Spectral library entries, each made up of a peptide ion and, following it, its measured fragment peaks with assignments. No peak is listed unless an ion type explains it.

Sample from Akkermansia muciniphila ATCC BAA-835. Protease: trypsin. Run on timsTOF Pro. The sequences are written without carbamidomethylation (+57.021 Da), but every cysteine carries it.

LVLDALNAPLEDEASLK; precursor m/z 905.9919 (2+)
productMz=347.2346; rel=3; assignment=y_3+
productMz=399.2256; rel=8; assignment=internal-VLDA
productMz=413.2348; rel=10; assignment=internal-LDAL
productMz=441.2704; rel=15; assignment=b_4+
productMz=455.2152; rel=3; assignment=internal-PLED
productMz=484.3119; rel=9; assignment=a_5+
productMz=512.3073; rel=25; assignment=b_5+
productMz=547.3042; rel=6; assignment=y_5+
productMz=597.3921; rel=7; assignment=a_6+
productMz=625.3886; rel=18; assignment=b_6+
productMz=662.3309; rel=8; assignment=y_6+
productMz=739.4341; rel=17; assignment=b_7+
productMz=743.3690; rel=4; assignment=y_14++
productMz=791.3732; rel=6; assignment=y_7+
productMz=793.4457; rel=8; assignment=b_8-NH3+
productMz=810.4682; rel=27; assignment=b_8+
productMz=897.4801; rel=14; assignment=parent-NH3++
productMz=1001.5103; rel=55; assignment=y_9+
productMz=1072.5491; rel=19; assignment=y_10+
productMz=1186.5967; rel=26; assignment=y_11+
productMz=1581.7965; rel=6; assignment=y_15-NH3+
productMz=1598.8267; rel=17; assignment=y_15+
productMz=1810.9763; rel=100; assignment=parent+
Probability correct: 99%

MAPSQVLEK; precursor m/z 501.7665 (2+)
productMz=276.1533; rel=2; assignment=y_2+
productMz=384.1866; rel=2; assignment=internal-APSQ
productMz=389.2369; rel=6; assignment=y_3+
productMz=412.2176; rel=7; assignment=internal-PSQV
productMz=488.3034; rel=3; assignment=y_4+
productMz=525.2986; rel=5; assignment=internal-PSQVL
productMz=599.3402; rel=1; assignment=y_5-NH3+
productMz=616.3653; rel=7; assignment=y_5+
productMz=654.3452; rel=7; assignment=internal-PSQVLE
productMz=685.3958; rel=1; assignment=y_6-H2O+
productMz=686.3707; rel=1; assignment=y_6-NH3+
productMz=703.3938; rel=27; assignment=y_6+
productMz=782.4371; rel=2; assignment=y_7-H2O+
productMz=800.4492; rel=100; assignment=y_7+
productMz=871.4852; rel=10; assignment=y_8+
Probability correct: 99%

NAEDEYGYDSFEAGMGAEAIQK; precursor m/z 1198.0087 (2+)
productMz=275.1676; rel=1; assignment=y_2+
productMz=315.1269; rel=1; assignment=b_3+
productMz=388.2518; rel=3; assignment=y_3+
productMz=430.1538; rel=1; assignment=b_4+
productMz=559.1970; rel=4; assignment=b_5+
productMz=588.3243; rel=2; assignment=y_5+
productMz=705.2264; rel=1; assignment=b_6-NH3+
productMz=716.3804; rel=3; assignment=y_7+
productMz=722.2573; rel=4; assignment=b_6+
productMz=762.2484; rel=2; assignment=b_7-NH3+
productMz=779.2772; rel=1; assignment=b_7+
productMz=904.4479; rel=7; assignment=y_9+
productMz=942.3384; rel=2; assignment=b_8+
productMz=975.4846; rel=3; assignment=y_10+
productMz=1105.4646; rel=1; assignment=y_20++
productMz=2394.9941; rel=100; assignment=parent+
Probability correct: 90%